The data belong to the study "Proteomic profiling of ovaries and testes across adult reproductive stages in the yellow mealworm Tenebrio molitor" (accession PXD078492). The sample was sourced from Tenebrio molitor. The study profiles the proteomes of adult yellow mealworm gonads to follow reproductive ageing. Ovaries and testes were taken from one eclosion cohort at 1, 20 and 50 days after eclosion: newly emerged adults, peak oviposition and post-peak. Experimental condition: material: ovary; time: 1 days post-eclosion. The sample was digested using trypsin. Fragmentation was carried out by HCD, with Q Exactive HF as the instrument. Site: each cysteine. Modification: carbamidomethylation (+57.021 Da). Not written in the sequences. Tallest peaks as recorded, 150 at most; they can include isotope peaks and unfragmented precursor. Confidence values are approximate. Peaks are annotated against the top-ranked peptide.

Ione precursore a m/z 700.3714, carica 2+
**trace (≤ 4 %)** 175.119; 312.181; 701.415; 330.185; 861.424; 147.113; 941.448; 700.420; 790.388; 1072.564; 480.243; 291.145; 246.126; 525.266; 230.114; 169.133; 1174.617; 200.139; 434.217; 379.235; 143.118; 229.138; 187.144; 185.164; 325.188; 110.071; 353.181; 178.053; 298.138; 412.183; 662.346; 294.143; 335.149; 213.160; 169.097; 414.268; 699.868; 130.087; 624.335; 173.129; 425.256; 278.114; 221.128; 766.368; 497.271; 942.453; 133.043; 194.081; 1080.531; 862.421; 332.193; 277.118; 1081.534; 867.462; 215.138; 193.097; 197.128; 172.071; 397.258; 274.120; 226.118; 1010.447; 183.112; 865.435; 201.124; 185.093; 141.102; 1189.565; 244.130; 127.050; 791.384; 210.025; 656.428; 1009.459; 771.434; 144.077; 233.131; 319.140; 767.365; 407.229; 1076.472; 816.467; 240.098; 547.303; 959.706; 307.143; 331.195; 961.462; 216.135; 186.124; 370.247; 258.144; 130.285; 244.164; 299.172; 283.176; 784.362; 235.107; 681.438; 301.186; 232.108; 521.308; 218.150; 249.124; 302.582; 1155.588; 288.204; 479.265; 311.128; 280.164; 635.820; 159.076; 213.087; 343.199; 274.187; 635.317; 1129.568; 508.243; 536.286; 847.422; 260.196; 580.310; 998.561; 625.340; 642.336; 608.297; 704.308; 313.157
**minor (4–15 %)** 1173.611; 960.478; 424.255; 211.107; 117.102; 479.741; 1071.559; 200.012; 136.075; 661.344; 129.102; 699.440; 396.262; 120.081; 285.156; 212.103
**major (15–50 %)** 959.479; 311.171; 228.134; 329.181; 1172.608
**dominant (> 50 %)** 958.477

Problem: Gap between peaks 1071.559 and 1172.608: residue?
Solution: The gap equals 101.049 and corresponds to threonine (T), which has a residue mass of 101.048.

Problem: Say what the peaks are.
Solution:
* 175.12 = y1 +R
* 335.15 = y2 +C
* 434.22 = y3 +V
* 547.30 = y4 +I
* 661.34 = y5 +N
* 790.39 = y6 +E
* 861.42 = y7 +A
* 958.48 = y8 +P
* 479.74 = y8^2
* 1071.56 = y9 +I
* 536.29 = y9^2
* 1172.61 = y10 +T
* 228.13 = b2 +VQ
* 329.18 = b3 +T
* 941.45 = y8-NH3
* 1155.59 = y10-NH3
* 211.11 = b2-NH3
* 311.17 = b3-H2O
* 424.26 = b4-H2O
* 521.31 = b5-H2O
* 200.14 = a2
* 301.19 = a3
* 141.10 = PA-CO internal
* 169.10 = PA internal
* 185.16 = IV-CO internal
* 187.14 = TI-CO internal
* 197.13 = TI-H2O internal
* 212.10 = QT-H2O internal
* 213.16 = IV internal
* 215.14 = TI internal
* 230.11 = QT internal
* 298.14 = PAE internal
* 325.19 = QTI-H2O internal
* 343.20 = QTI internal
* 412.18 = PAEN internal
* 525.27 = PAENI internal
* 624.34 = PAENIV internal
* 133.04 = imm(C(cam))
* 229.14 = b2 M+1
* 330.19 = b3 M+1
* 425.26 = b4-H2O M+1
* 480.24 = y8^2 M+1
* 625.34 = PAENIV internal M+1
* 662.35 = y5 M+1
* 862.42 = y7 M+1
* 942.45 = y8-NH3 M+1
* 959.48 = y8 M+1
* 960.48 = y8 M+2
* 1072.56 = y9 M+1
* 1173.61 = y10 M+1
* 1174.62 = y10 M+2

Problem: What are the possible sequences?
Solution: VQTIPAENIVCR, probability 99%